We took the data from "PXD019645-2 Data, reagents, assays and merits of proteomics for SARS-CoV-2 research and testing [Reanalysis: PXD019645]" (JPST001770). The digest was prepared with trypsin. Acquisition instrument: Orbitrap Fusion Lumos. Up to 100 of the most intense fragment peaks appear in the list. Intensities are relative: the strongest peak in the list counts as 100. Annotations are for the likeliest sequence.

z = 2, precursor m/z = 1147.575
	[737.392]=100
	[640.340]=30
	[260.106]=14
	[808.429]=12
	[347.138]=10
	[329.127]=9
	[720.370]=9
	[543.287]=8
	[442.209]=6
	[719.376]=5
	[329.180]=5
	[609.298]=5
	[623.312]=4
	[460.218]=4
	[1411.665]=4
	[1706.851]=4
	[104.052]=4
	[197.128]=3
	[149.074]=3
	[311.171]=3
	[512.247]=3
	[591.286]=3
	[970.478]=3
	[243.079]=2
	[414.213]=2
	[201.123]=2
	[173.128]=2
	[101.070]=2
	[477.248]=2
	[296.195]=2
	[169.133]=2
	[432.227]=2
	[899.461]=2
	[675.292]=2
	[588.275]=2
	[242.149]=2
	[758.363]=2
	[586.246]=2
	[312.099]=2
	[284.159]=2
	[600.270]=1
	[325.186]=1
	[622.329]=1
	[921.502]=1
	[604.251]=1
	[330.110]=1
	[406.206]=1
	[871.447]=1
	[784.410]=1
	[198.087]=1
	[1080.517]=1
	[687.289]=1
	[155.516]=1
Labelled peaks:
737.392,y7
640.340,y6
260.106,b2
808.429,y8
347.138,b3
329.127,b3-H2O
720.370,y7-NH3
543.287,y5
442.209,b4-H2O
329.180,internal QSL
623.312,y6-NH3
460.218,b4
1411.665,y13
1706.851,y16
104.052,imm. M
197.128,internal PV
311.171,internal QSL-H2O
591.286,internal PPPNGQ
243.079,b2-NH3
201.123,internal SL
173.128,internal SL-CO
101.070,imm. Q
296.195,internal PVV
169.133,internal PV-CO
432.227,a4
588.275,b5
242.149,internal LQ
325.186,internal QPV
921.502,y9
330.110,b3-NH3
406.206,internal PPPN
784.410,b7
First choice: MQSLQPVVSC[+57.0215]GWLAPPPNGQK - firm, 99%
Mods: carbamidomethylation on C10
Elemental formula: C101H160N28O29S2
Share of listed intensity explained: 86%
Bond coverage: 11 of 20
Observed mass: 2293.135 Da